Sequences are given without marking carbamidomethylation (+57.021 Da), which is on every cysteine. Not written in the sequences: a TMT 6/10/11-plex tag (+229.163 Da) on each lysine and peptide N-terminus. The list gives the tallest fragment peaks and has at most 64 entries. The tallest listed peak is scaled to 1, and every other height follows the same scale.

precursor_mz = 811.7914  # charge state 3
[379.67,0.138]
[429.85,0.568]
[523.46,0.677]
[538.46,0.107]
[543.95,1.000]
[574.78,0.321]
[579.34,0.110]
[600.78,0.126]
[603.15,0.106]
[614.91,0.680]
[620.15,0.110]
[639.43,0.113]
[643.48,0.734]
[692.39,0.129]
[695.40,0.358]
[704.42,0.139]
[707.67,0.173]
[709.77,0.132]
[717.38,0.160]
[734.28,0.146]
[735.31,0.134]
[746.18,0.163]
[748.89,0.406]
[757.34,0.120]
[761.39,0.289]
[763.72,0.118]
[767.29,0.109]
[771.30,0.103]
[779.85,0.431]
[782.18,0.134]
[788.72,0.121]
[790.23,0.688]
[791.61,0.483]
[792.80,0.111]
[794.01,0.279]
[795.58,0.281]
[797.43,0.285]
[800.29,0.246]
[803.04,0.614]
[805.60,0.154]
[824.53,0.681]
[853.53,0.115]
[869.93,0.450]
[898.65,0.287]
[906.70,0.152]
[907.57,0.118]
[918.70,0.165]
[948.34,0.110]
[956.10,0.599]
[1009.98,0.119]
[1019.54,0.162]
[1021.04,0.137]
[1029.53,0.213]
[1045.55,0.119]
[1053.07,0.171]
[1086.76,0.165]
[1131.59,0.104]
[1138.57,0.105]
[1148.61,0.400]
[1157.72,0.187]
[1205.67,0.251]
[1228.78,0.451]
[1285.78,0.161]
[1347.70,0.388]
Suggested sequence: VKGDLDAAGPNLEGDFK
Confidence: 0.99
Modifications: only the fixed ones
Chemical formula: C100[13C]12H180N23[15N]3O33
Backbone bonds with an ion: 13 of 16
From protein: AHNAK nucleoprotein (Ahnak, E9Q616)
Species: Mus musculus
Neutral mass: 2432.352 Da
Residues the ladder does not order: K2-D4, L5-D6
What each peak is:
| m/z | ion |
|---|---|
| 523.46 | y2 |
| 695.40 | y4 |
| 824.53 | y5 |
| 1148.61 | y8 |
| 574.78 | y8++ |
| 1205.67 | y9 |
| 1347.70 | y11 |
| 788.72 | y13++ |
| 1053.07 | y16++ |
| 429.85 | b4++ |
| 1086.76 | b6 |
| 543.95 | b6++ |
| 1157.72 | b7 |
| 579.34 | b7++ |
| 1228.78 | b8 |
| 614.91 | b8++ |
| 1285.78 | b9 |
| 643.48 | b9++ |
| 692.39 | b10++ |
| 748.89 | b11++ |
| 805.60 | b12++ |
| 869.93 | b13++ |
| 898.65 | b14++ |
| 956.10 | b15++ |
| 1029.53 | b16++ |
| 1131.59 | y8-NH3 |

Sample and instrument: Source species: Mus musculus. Proteins were subjected to digestion with trypsin. Precursors were fragmented using CID. Fragment m/z values are accurate only to about 0.5.